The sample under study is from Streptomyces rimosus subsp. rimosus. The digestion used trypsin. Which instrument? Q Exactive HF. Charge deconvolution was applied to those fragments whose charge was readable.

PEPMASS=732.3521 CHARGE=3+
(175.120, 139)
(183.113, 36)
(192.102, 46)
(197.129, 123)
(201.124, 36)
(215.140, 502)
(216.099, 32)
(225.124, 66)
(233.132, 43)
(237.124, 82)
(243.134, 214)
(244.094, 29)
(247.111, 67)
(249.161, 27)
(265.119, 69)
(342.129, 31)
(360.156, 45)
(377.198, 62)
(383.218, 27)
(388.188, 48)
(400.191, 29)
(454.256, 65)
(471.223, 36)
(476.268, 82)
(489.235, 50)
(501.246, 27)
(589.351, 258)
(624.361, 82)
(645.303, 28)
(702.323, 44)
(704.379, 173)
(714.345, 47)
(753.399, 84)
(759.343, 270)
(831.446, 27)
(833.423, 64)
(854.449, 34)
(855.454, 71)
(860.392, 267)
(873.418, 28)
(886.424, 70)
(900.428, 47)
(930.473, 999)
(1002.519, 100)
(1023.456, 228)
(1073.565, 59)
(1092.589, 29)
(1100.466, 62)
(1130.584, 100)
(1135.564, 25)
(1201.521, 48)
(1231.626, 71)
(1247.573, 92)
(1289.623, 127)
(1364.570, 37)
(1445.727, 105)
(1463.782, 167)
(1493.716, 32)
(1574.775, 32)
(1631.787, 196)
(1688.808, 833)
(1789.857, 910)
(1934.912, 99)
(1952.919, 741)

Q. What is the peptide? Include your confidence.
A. ELYTGGERPFDPEDLVMAR
Posterior probability: 99%

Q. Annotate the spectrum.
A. {"175.120": "y1", "215.140": "a2", "216.099": "int. TGG", "225.124": "b2-H2O", "237.124": "int. YT-CO", "243.134": "b2", "244.094": "int. GGE", "247.111": "int. YT-H2O", "265.119": "int. YT", "342.129": "int. DPE", "360.156": "int. PFD", "377.198": "y3", "388.188": "b3-H2O", "476.268": "y4", "489.235": "b4-H2O", "589.351": "y5", "704.379": "y6", "833.423": "y7", "860.392": "b15^2+", "886.424": "y16-H2O^2+", "930.473": "y8", "1247.573": "b11-H2O", "1289.623": "y11", "1445.727": "y12", "1574.775": "y13", "1631.787": "y14", "1688.808": "y15", "1789.857": "y16", "1934.912": "y17-H2O", "1952.919": "y17"}

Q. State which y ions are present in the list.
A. y1, y3, y4, y5, y6, y7, y8, y11, y12, y13, y14, y15, y16 and y17.